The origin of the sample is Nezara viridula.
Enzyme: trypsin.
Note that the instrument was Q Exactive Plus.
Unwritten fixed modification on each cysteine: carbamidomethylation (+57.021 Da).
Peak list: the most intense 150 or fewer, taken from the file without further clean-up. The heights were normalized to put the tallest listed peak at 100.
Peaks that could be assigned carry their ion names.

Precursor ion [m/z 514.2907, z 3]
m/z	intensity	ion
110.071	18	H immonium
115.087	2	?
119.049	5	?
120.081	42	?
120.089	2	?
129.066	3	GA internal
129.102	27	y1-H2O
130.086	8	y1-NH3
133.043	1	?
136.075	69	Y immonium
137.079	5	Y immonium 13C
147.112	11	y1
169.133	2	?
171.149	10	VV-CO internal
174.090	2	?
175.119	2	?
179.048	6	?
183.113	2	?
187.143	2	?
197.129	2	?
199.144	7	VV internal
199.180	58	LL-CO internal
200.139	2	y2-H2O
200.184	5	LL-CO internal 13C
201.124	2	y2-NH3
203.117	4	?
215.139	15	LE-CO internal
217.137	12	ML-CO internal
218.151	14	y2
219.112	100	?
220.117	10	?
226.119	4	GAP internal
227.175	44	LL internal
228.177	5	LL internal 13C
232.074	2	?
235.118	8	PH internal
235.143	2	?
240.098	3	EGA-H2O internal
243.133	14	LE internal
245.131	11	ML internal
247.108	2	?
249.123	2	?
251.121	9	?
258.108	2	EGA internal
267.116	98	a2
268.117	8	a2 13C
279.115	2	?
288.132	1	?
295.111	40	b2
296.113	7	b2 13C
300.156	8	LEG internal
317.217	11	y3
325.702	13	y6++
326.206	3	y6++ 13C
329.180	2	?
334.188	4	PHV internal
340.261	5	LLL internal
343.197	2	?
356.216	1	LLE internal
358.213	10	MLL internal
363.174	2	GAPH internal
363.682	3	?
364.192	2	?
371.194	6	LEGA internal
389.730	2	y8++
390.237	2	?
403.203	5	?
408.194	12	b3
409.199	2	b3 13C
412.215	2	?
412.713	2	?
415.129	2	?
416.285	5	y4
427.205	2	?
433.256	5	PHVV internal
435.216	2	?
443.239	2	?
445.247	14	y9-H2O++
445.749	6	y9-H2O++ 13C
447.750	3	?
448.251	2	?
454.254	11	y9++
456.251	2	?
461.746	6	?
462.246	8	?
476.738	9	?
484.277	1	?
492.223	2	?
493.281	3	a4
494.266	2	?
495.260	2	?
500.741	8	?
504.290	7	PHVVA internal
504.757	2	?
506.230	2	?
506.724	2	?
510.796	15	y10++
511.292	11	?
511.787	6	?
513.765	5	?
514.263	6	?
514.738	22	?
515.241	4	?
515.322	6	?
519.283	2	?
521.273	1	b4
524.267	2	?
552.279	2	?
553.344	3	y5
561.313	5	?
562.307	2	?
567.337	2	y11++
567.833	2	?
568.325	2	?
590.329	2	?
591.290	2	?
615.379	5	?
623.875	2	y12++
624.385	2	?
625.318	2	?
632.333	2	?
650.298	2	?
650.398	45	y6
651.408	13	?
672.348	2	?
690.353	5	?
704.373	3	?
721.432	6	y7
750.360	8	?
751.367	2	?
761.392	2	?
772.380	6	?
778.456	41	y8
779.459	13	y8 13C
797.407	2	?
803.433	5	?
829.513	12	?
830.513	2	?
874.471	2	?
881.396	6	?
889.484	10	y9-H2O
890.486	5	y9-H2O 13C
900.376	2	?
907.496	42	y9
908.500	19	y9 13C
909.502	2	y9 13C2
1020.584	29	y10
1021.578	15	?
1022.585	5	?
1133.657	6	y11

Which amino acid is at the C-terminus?
Lysine [K].

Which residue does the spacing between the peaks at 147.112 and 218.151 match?
The gap equals 71.039 and corresponds to alanine (A), which has a residue mass of 71.037.

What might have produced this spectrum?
{"YMLLLEGAPHVVAK": "99%"}

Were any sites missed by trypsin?
No site was missed.

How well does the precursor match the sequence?
Calculated m/z 514.2901 implies an error of +1.3 ppm.

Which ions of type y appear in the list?
y1, y2, y3, y4, y5, y6, y7, y8, y9, y10, y11 and y12.